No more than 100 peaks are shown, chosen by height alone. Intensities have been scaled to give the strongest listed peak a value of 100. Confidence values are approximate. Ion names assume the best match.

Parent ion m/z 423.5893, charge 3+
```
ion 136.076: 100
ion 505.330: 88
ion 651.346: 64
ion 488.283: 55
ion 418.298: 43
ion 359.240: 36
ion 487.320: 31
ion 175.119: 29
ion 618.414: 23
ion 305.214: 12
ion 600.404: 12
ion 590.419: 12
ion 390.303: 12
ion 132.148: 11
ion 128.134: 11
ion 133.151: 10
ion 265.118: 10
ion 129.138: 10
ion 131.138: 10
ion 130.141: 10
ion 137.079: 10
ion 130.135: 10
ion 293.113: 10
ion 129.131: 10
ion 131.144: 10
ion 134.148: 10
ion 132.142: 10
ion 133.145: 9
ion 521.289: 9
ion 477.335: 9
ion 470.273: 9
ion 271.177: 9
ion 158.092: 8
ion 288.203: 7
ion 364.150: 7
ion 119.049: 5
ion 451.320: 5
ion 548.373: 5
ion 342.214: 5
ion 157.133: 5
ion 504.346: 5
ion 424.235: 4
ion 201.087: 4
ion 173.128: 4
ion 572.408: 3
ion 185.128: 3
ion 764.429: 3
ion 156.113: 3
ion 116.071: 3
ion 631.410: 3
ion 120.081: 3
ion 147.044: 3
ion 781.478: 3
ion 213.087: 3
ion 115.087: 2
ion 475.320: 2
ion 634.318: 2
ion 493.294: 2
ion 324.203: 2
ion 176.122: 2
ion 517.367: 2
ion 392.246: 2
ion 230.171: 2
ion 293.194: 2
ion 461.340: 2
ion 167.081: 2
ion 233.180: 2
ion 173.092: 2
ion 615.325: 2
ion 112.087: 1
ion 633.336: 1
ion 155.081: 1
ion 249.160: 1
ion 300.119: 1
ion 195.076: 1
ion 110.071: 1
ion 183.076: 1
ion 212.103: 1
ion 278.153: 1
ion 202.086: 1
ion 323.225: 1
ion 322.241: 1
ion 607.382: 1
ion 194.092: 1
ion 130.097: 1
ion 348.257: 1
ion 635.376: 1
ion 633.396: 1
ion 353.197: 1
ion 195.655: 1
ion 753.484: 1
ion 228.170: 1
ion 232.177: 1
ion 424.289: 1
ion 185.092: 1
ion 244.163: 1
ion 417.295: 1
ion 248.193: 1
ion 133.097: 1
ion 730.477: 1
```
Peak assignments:
175.119: y1 +R
288.203: y2 +L
359.240: y3 +A
488.283: y4 +E
651.346: y5 +Y
764.429: y6 +I
418.298: b1 +(+304.21)-L
505.330: b2 +S
618.414: b3 +I
781.478: b4 +Y
158.092: y1-17
271.177: y2-17
342.214: y3-17
470.273: y4-18
633.336: y5-18
634.318: y5-17
487.320: b2-18
600.404: b3-18
390.303: a1
477.335: a2
590.419: a3
753.484: a4
157.133: int(AL-28)
173.092: int(EA-28)
183.076: int(EA-18)
185.128: int(AL)
201.087: int(EA)
265.118: int(YE-28)
293.113: int(YE)
364.150: int(YEA)
112.087: imm(R-17)
136.076: imm(Y)
305.214: cleaved tag
128.134: reporter ion
129.131: reporter ion
129.138: reporter ion
130.135: reporter ion
130.141: reporter ion
131.138: reporter ion
131.144: reporter ion
132.142: reporter ion
132.148: reporter ion
133.145: reporter ion
133.151: reporter ion
134.148: reporter ion
137.079: imm(Y)+i
176.122: y1+i
Peptide matches:
* (+304.21)-LSIYEALR [high]
Modifications: a TMTpro tag on the N-terminus
Elemental formula: C52[13C]7H98N12[15N]2O16
Theoretical neutral mass: 1267.7461 Da
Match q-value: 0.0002
Neutral mass: 1267.746 Da
Order taken from the database: none

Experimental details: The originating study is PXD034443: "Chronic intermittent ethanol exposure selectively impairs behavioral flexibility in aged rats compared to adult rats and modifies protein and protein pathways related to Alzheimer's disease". Sample species: Rattus norvegicus. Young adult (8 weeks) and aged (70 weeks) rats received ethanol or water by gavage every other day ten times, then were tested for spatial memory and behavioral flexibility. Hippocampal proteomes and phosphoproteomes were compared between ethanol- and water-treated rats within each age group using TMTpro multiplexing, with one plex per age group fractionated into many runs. The digestion used trypsin. The experiment used Q Exactive HF as its mass spectrometer.